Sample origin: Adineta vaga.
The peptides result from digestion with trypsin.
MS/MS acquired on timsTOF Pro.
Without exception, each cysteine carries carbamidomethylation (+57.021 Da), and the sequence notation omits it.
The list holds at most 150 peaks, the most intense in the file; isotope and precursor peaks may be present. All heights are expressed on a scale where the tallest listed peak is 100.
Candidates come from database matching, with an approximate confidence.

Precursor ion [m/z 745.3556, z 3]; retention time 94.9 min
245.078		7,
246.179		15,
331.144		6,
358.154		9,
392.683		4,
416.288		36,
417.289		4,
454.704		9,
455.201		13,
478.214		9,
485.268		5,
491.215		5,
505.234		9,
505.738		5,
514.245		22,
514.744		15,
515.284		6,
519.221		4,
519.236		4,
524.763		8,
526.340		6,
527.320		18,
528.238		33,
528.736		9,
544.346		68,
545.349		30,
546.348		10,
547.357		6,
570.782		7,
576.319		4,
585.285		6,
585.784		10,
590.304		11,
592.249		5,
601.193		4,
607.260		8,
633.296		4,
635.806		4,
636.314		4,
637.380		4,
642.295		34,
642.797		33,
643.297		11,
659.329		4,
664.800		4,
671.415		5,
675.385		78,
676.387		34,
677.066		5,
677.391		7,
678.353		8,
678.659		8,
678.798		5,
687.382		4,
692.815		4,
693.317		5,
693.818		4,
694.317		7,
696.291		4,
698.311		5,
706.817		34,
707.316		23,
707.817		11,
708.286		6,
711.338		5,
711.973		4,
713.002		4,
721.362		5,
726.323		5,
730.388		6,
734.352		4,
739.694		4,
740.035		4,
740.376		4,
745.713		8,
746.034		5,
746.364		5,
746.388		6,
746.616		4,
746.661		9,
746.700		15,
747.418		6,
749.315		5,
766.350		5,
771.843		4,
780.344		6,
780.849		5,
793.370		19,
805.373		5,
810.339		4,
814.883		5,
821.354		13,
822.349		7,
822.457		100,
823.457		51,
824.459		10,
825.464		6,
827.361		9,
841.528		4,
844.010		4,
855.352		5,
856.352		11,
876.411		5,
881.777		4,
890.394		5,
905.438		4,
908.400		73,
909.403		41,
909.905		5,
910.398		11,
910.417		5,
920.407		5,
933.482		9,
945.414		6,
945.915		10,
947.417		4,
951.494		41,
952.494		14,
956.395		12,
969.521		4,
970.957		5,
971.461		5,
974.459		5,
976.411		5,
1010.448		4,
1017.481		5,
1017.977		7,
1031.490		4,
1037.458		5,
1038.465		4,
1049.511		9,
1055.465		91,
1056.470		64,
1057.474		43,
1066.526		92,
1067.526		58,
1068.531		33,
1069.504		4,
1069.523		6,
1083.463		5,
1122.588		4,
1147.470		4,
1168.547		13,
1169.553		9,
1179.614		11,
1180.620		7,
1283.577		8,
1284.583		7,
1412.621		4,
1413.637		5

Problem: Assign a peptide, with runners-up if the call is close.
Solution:
  VTGKEYDDFIDEFMQAVVK (confidence 0.90)

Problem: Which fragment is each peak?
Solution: y7 at 822.457, y9 at 1066.526, b9 at 1055.465, y6 at 675.385, b8 at 908.400, y5 at 544.346, b9 M+1 at 1056.470, y9 M+1 at 1067.526, y7 M+1 at 823.457, b9 M+2 at 1057.474, y8 at 951.494, b8 M+1 at 909.403, y4 at 416.288, b11++ at 642.295, b12++ at 706.817, y6 M+1 at 676.387, b9++ at 528.238, b11++ M+1 at 642.797, y9 M+2 at 1068.531, y5 M+1 at 545.349, b12++ M+1 at 707.316, b7 at 793.370, y5-NH3 at 527.320, y2 at 246.179, y8 M+1 at 952.494, b10 at 1168.547, y10 at 1179.614, b11++ M+2 at 643.297, b12++ M+2 at 707.817, y10++ at 590.304, b16++ M+1 at 945.915, y7 M+2 at 824.459, y5 M+2 at 546.348, y9-NH3 at 1049.511, b9++ M+1 at 528.736, FMQA internal at 478.214, y8-H2O at 933.482, b10 M+1 at 1169.553, b8++ at 454.704, FIDE internal at 505.234, b11 at 1283.577, b6 at 678.353, y17+++ at 678.659, y9-H2O++ at 524.763, DE internal at 245.078, y17++ M+1 at 1017.977, y6 M+2 at 677.391, b11 M+1 at 1284.583, y10 M+1 at 1180.620, MQA internal at 331.144, b16++ at 945.414, b13++ at 780.344, y5 M+3 at 547.357, b5 at 515.284, y7 M+3 at 825.464, b9-H2O at 1037.458, b13++ M+1 at 780.849, b12 M+1 at 1413.637, b8-H2O at 890.394, b12-NH3++ at 698.311, DDFI internal at 491.215, y17++ at 1017.481, y12++ at 721.362, y4 M+1 at 417.289, b9-H2O++ at 519.236, b9-H2O M+1 at 1038.465, prec-NH3+++ M+2 at 740.376, b11-H2O++ at 633.296, prec-NH3+++ at 739.694, b13-NH3++ at 771.843, prec-NH3+++ M+1 at 740.035, b12 at 1412.621